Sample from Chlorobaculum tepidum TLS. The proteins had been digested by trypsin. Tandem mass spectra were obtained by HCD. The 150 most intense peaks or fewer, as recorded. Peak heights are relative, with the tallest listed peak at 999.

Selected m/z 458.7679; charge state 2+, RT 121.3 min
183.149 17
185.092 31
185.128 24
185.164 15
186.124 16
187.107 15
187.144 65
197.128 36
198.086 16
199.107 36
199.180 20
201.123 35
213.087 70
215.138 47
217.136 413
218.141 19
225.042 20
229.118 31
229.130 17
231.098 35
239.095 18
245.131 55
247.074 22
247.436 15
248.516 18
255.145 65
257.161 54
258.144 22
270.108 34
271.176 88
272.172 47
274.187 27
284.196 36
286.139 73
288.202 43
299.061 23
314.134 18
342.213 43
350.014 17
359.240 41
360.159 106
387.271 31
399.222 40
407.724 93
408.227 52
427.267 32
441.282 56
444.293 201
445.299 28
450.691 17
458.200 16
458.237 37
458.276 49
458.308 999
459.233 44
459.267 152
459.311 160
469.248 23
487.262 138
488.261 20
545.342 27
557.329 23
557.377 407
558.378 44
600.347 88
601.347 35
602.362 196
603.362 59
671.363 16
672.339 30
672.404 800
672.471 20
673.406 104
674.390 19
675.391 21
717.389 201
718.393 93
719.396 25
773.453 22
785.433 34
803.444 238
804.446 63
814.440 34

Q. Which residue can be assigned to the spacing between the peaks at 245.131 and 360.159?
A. A difference of 115.028 is observed; it matches aspartate (D), residue mass 115.027.

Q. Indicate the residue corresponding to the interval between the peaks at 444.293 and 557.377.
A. The interval measures 113.084 and matches leucine or isoleucine (L/I), residue mass 113.084.

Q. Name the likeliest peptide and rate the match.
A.
- LMDLGLVR, 0.99

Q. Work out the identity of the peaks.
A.
ion	m/z
y2	274.19
y3	387.27
y4	444.29
y5	557.38
y6	672.40
y7	803.44
b2	245.13
b3	360.16
y2-NH3	257.16
y4-NH3	427.27
y7-H2O	785.43
a2	217.14
DL-CO internal	201.12
DL internal	229.12
MD internal	247.07
LGL internal	284.20
DLG internal	286.14
DLGL internal	399.22
a2 13C	218.14
y4 13C	445.30
y5 13C	558.38
y6 13C	673.41
y7 13C	804.45

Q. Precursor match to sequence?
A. theoretical_mz=458.7679; error=+0.1 ppm.

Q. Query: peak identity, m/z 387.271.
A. m/z 387.271 represents y3, namely the last 3 residues (LVR), charge 1+.